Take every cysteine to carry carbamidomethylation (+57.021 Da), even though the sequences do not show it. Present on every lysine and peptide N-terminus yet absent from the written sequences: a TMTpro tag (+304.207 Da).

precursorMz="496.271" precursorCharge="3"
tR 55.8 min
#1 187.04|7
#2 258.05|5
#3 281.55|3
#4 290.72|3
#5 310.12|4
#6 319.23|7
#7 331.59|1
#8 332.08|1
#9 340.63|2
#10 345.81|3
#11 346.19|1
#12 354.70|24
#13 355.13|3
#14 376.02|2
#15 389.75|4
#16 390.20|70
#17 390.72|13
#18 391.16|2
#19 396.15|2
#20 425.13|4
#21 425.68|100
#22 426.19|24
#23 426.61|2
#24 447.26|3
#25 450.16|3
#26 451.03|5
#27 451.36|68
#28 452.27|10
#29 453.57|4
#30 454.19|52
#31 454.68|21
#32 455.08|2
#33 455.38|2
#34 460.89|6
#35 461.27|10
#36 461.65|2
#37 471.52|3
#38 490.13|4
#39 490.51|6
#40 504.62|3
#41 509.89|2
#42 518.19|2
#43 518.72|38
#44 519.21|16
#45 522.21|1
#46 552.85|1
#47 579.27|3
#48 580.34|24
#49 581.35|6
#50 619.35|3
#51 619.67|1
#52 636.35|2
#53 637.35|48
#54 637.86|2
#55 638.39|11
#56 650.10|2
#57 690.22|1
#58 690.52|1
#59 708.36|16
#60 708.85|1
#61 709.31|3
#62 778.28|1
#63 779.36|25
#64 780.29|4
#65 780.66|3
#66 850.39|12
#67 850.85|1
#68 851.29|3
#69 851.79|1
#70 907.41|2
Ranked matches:
- GCWAAGEK: 0.99
Mods: only the fixed ones
Formula: C53[13C]14H105N13[15N]4O18S
Intensity explained: 70%
Cleavages seen: 4 of 7
Source protein: Putative oxidoreductase (Putative secreted protein) (KY5_7082, A0A291QJV4)
Location: 356-363
Observed mass: 1485.791 Da
Peak assignments:
m/z 290.72: y(2)++
m/z 319.23: y(3)++
m/z 354.70: y(4)++
m/z 390.20: y(5)++ or b(4)++
m/z 425.68: b(5)++
m/z 451.36: y(1)
m/z 452.27: y(1) M+1
m/z 454.19: b(6)++
m/z 518.72: b(7)++
m/z 580.34: y(2)
m/z 581.35: y(2) M+1
m/z 619.35: y(3)-H2O
m/z 637.35: y(3)
m/z 708.36: b(3) or y(4)
m/z 779.36: b(4) or y(5)
m/z 850.39: b(5)
m/z 907.41: b(6)

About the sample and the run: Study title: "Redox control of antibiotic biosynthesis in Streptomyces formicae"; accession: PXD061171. The specimen is from Streptomyces formicae. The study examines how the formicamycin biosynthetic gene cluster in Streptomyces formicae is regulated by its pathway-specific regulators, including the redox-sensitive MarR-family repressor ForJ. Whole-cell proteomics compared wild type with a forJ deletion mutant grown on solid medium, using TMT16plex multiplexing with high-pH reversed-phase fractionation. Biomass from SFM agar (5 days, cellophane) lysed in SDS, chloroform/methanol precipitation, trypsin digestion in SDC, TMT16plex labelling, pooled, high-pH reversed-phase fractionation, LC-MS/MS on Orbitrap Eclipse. Protease: trypsin. Fragment spectra were generated by CID and measured on Orbitrap Eclipse. Low-resolution MS/MS; allow 0.5 m/z on fragment masses.